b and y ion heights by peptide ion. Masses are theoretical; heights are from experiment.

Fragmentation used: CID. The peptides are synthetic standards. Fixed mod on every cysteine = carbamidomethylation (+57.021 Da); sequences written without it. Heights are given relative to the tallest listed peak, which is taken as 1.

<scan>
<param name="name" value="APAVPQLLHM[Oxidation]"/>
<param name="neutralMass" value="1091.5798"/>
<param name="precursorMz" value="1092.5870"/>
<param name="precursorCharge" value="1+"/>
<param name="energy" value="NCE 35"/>
<peak_mz>339.203 416.196 529.280 564.314 677.398 754.392 790.482 853.460 924.497 927.541 1021.550</peak_mz>
<intensity>0.07 0.04 0.05 0.03 0.15 1.00 0.45 0.30 0.36 0.89 0.05</intensity>
<label>"b4" "y3" "y4" "b6" "b7" "y6" "b8" "y7" "y8" "b9" "y9"</label>
</scan>

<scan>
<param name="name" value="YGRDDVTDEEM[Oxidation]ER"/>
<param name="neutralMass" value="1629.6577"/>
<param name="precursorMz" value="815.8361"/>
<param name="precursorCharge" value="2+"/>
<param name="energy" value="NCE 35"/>
<peak_mz>304.162 377.193 451.197 492.220 580.240 590.741 607.247 627.743 705.794 706.315 709.282 734.304 807.363 824.309 922.390 925.357 1024.425 1051.433 1139.452 1180.475 1254.479 1327.511 1456.553</peak_mz>
<intensity>0.01 0.05 0.06 0.16 0.10 0.02 0.47 0.02 0.03 0.07 0.64 0.03 0.64 0.02 1.00 0.10 0.30 0.16 0.13 0.12 0.05 0.02 0.08</intensity>
<label>"y2" "b3" "y3" "b4" "y4" "b10 2+" "b5" "y10 2+" "y11 2+" "b6" "y5" "y12 2+" "b7" "y6" "b8" "y7" "y8" "b9" "y9" "b10" "y10" "b11" "b12"</label>
</scan>

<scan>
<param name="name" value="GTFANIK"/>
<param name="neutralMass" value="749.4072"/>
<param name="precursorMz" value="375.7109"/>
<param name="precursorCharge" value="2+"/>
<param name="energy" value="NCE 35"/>
<peak_mz>147.113 159.076 260.197 296.676 306.145 347.200 445.277 592.345 604.309</peak_mz>
<intensity>0.02 0.29 0.02 0.22 0.03 0.02 0.19 1.00 0.02</intensity>
<label>"y1" "b2" "y2" "y5 2+" "b3" "y6 2+" "y4" "y5" "b6"</label>
</scan>

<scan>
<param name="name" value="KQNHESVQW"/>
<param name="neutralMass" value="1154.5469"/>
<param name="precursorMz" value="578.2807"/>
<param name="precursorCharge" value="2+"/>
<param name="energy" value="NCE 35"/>
<peak_mz>205.097 333.156 412.206 432.224 476.236 508.263 514.233 519.256 637.305 648.299 724.337 785.358 823.406 899.401 951.464 1027.459</peak_mz>
<intensity>0.05 0.07 0.05 0.02 1.00 0.06 0.02 0.03 0.08 0.02 0.03 0.02 0.22 0.02 0.13 0.02</intensity>
<label>"y1" "y2" "b7 2+" "y3" "b8 2+" "b4" "y8 2+" "y4" "b5" "y5" "b6" "y6" "b7" "y7" "b8" "y8"</label>
</scan>

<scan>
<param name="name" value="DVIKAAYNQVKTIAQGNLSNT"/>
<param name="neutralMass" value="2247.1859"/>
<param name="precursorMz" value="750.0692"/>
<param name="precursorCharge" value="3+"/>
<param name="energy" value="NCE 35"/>
<peak_mz>234.108 321.140 328.187 434.225 456.282 502.264 527.319 548.267 551.798 598.356 605.289 615.846 666.370 687.373 722.912 733.348 758.430 761.419 804.385 822.459 825.926 850.970 875.462 907.992 917.469 964.534 1003.521 1008.050 1017.553 1018.516 1065.071 1102.589 1146.611 1230.684</peak_mz>
<intensity>0.02 0.06 0.03 0.05 0.01 0.05 0.02 0.02 0.05 0.05 0.15 0.07 0.22 0.01 0.59 0.24 0.13 0.05 0.20 0.50 0.04 0.08 0.02 0.52 0.03 1.00 0.05 0.79 0.02 0.05 0.16 0.17 0.04 0.01</intensity>
<label>"y2" "y3" "b3" "y4" "b4" "b9 2+" "b5" "y5" "b10 2+" "b6" "y6" "b11 2+" "b12 2+" "y13 2+" "b13 2+" "y7" "b14 2+" "b7" "y8" "b15 2+" "y15 2+" "b16 2+" "b8" "b17 2+" "y9" "b18 2+" "b9" "b19 2+" "y19 2+" "y10" "b20 2+" "b10" "y11" "b11"</label>
</scan>

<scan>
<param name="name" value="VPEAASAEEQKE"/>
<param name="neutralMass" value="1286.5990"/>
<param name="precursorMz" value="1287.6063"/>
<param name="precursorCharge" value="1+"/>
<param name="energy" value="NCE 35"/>
<peak_mz>404.214 468.245 533.257 555.277 626.314 662.299 733.336 755.357 820.368 884.400 891.405 962.443 1012.458 1091.485 1140.553 1188.538</peak_mz>
<intensity>0.01 0.06 0.05 0.04 0.13 0.16 0.17 0.39 0.39 0.65 0.20 0.63 0.91 0.36 1.00 0.34</intensity>
<label>"y3" "b5" "y4" "b6" "b7" "y5" "y6" "b8" "y7" "b9" "y8" "y9" "b10" "y10" "b11" "y11"</label>
</scan>

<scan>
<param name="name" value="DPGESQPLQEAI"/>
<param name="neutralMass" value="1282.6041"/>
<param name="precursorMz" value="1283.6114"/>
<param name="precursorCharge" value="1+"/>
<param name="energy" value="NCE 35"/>
<peak_mz>614.242 670.377 711.294 798.436 824.378 885.468 952.437 1014.510 1071.532 1081.480 1152.517 1168.584</peak_mz>
<intensity>0.13 0.73 0.01 0.07 0.19 0.06 0.46 0.01 0.16 0.82 1.00 0.14</intensity>
<label>"b6" "y6" "b7" "y7" "b8" "y8" "b9" "y9" "y10" "b10" "b11" "y11"</label>
</scan>

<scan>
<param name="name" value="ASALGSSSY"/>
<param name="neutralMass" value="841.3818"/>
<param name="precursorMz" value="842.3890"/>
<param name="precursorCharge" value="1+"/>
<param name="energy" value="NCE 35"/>
<peak_mz>269.113 343.198 356.145 400.219 443.177 487.251 500.199 574.283 613.283 661.315 684.320 771.352</peak_mz>
<intensity>0.05 0.06 0.06 0.13 0.09 0.29 0.35 0.32 1.00 0.52 0.45 0.05</intensity>
<label>"y2" "b4" "y3" "b5" "y4" "b6" "y5" "b7" "y6" "b8" "y7" "y8"</label>
</scan>

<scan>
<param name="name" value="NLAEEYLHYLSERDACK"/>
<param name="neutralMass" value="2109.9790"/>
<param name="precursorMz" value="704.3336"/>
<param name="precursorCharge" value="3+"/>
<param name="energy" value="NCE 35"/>
<peak_mz>228.134 299.171 378.181 571.269 639.798 696.340 777.872 778.351 833.404 842.393 867.410 906.915 942.433 982.944</peak_mz>
<intensity>0.03 0.02 0.01 0.01 0.02 0.02 0.04 0.05 0.02 0.14 0.03 0.36 1.00 0.02</intensity>
<label>"b2" "b3" "y3" "y9 2+" "y10 2+" "y11 2+" "y12 2+" "y6" "b7" "y13 2+" "b14 2+" "y14 2+" "y15 2+" "b16 2+"</label>
</scan>

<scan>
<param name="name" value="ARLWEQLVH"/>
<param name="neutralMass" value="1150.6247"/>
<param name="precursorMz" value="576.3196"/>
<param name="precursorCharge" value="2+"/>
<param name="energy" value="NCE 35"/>
<peak_mz>228.146 255.145 368.229 392.709 449.251 496.288 498.785 527.309 625.330 656.352 784.410 811.410 897.494 924.494 996.562</peak_mz>
<intensity>0.01 0.08 0.03 0.02 0.09 0.05 0.04 0.03 0.02 0.09 0.09 0.02 0.25 0.03 1.00</intensity>
<label>"b2" "y2" "y3" "b6 2+" "b7 2+" "y4" "b8 2+" "b4" "y5" "b5" "b6" "y6" "b7" "y7" "b8"</label>
</scan>

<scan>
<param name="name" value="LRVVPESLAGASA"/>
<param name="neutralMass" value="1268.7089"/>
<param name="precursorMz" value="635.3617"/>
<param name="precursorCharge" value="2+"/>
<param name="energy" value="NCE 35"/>
<peak_mz>248.124 270.192 305.146 369.261 376.183 447.774 468.329 483.293 489.267 511.803 547.322 565.382 576.299 578.820 590.838 694.425 781.457 802.394 894.541 901.463 965.578 1000.531 1022.599 1093.636</peak_mz>
<intensity>0.01 0.02 0.04 0.03 0.07 0.06 0.68 0.08 0.04 0.25 0.77 0.02 0.06 0.03 1.00 0.06 0.05 0.57 0.20 0.04 0.26 0.02 0.09 0.29</intensity>
<label>"y3" "b2" "y4" "b3" "y5" "b8 2+" "b4" "b9 2+" "y6" "b10 2+" "b11 2+" "b5" "y7" "y12 2+" "b12 2+" "b6" "b7" "y9" "b8" "y10" "b9" "y11" "b10" "b11"</label>
</scan>

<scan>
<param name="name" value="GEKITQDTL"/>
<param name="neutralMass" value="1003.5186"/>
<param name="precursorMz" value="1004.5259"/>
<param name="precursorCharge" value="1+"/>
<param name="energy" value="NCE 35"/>
<peak_mz>315.166 348.177 428.250 476.235 529.298 577.283 657.357 690.367 772.384 818.462 873.431</peak_mz>
<intensity>0.05 0.02 0.46 0.02 0.27 0.18 0.37 0.14 1.00 0.47 0.80</intensity>
<label>"b3" "y3" "b4" "y4" "b5" "y5" "b6" "y6" "b7" "y7" "b8"</label>
</scan>

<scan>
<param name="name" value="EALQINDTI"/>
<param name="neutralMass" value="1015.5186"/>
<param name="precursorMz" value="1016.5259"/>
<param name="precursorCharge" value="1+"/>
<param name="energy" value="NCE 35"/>
<peak_mz>314.171 442.230 462.219 555.314 575.304 669.357 703.362 784.384 816.446 885.431</peak_mz>
<intensity>0.03 0.14 0.02 0.64 0.18 0.15 0.33 0.49 0.31 1.00</intensity>
<label>"b3" "b4" "y4" "b5" "y5" "b6" "y6" "b7" "y7" "b8"</label>
</scan>